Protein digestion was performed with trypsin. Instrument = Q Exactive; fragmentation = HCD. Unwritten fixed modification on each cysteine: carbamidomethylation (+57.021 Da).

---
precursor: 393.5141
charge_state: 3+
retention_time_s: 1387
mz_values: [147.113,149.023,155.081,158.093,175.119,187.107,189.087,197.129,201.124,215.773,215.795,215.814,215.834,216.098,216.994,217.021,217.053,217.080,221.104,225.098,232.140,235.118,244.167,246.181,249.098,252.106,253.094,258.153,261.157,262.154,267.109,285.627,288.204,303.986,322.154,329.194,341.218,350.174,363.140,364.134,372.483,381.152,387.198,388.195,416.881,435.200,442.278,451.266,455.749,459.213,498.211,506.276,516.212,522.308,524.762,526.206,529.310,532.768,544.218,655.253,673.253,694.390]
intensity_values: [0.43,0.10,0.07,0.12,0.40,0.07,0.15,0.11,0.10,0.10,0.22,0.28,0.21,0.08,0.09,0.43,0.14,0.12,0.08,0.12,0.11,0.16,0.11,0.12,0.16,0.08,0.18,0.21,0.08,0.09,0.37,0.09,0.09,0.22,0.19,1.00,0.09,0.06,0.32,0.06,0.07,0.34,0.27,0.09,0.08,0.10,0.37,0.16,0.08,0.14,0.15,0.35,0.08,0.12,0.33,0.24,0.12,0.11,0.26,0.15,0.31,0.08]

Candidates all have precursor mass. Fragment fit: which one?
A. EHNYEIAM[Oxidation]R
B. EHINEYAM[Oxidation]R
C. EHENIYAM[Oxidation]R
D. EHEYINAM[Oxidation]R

A: EHNYEIAM[Oxidation]R. Totals of matched b and y ions: 7 for A, 3 for B, 3 for C and 3 for D.

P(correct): 0.99
Peak assignments: 158.093 (y1-NH3); 175.119 (y1); 249.098 (b2-H2O); 267.109 (b2); 322.154 (y2); 329.194 (y3-CH4SO); 363.140 (b3-H2O); 381.152 (b3); 442.278 (y4-CH4SO); 506.276 (y4); 526.206 (b4-H2O); 544.218 (b4); 655.253 (b5-H2O); 673.253 (b5)